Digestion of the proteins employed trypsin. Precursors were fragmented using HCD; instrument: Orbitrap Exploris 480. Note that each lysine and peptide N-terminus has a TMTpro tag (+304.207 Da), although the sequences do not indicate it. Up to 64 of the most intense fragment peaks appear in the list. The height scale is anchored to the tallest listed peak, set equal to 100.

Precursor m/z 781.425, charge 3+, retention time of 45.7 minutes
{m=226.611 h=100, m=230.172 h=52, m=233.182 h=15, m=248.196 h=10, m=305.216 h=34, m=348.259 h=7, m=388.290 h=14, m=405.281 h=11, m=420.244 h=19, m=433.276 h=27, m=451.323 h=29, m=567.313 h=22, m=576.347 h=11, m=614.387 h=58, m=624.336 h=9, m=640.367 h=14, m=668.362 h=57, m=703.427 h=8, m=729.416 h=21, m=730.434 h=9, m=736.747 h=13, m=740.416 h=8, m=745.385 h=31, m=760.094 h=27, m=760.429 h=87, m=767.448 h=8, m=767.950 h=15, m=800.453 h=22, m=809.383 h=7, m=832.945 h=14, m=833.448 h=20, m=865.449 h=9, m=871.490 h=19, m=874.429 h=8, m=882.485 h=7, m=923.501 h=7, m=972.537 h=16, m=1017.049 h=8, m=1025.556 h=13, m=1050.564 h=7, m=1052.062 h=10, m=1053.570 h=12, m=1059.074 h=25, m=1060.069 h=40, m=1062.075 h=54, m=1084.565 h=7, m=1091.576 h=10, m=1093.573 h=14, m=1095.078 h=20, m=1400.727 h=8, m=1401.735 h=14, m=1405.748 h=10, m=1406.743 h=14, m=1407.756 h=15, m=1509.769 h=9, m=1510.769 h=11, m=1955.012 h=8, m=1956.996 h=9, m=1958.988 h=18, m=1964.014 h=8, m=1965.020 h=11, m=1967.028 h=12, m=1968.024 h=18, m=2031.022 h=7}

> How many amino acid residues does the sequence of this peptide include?
12 residues in total.

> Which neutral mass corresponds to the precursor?
2341.253 Da [(m/z − 1.00728) × 3].

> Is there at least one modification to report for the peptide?
Yes, the peptide has oxidation on M2.

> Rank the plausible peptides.
1) QM[+15.9949]NDEKTAADYK 0.99

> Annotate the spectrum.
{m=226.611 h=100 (?), m=230.172 h=52 (?), m=233.182 h=15 (?), m=248.196 h=10 (?), m=305.216 h=34 (tag ion), m=348.259 h=7 (?), m=388.290 h=14 (?), m=405.281 h=11 (a(1)), m=420.244 h=19 (?), m=433.276 h=27 (b(1)), m=451.323 h=29 (y(1)), m=567.313 h=22 (?), m=576.347 h=11 (?), m=614.387 h=58 (y(2)), m=624.336 h=9 (?), m=640.367 h=14 (?), m=668.362 h=57 (?), m=703.427 h=8 (?), m=729.416 h=21 (y(3)), m=730.434 h=9 (?), m=736.747 h=13 (?), m=740.416 h=8 (?), m=745.385 h=31 (b(4)-CH4SO), m=760.094 h=27 (prec-CH4SO(3+)), m=760.429 h=87 (?), m=767.448 h=8 (y(8)(2+)), m=767.950 h=15 (?), m=800.453 h=22 (y(4)), m=809.383 h=7 (b(4)), m=832.945 h=14 (?), m=833.448 h=20 (?), m=865.449 h=9 (?), m=871.490 h=19 (y(5)), m=874.429 h=8 (b(5)-CH4SO), m=882.485 h=7 (?), m=923.501 h=7 (?), m=972.537 h=16 (y(6)), m=1017.049 h=8 (?), m=1025.556 h=13 (?), m=1050.564 h=7 (?), m=1052.062 h=10 (?), m=1053.570 h=12 (?), m=1059.074 h=25 (?), m=1060.069 h=40 (?), m=1062.075 h=54 (?), m=1084.565 h=7 (?), m=1091.576 h=10 (?), m=1093.573 h=14 (?), m=1095.078 h=20 (?), m=1400.727 h=8 (?), m=1401.735 h=14 (?), m=1405.748 h=10 (?), m=1406.743 h=14 (?), m=1407.756 h=15 (?), m=1509.769 h=9 (?), m=1510.769 h=11 (?), m=1955.012 h=8 (?), m=1956.996 h=9 (?), m=1958.988 h=18 (?), m=1964.014 h=8 (?), m=1965.020 h=11 (?), m=1967.028 h=12 (?), m=1968.024 h=18 (?), m=2031.022 h=7 (?)}

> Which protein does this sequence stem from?
Ubiquitin-like protein NEDD8 (Nedd8, P29595), residues 49 to 60.

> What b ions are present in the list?
b1 and b4.

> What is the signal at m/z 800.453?
At m/z 800.453 the ion is y(4), which denotes the last 4 residues (ADYK), charge 1+.

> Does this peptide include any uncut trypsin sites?
After K6; 1 in total.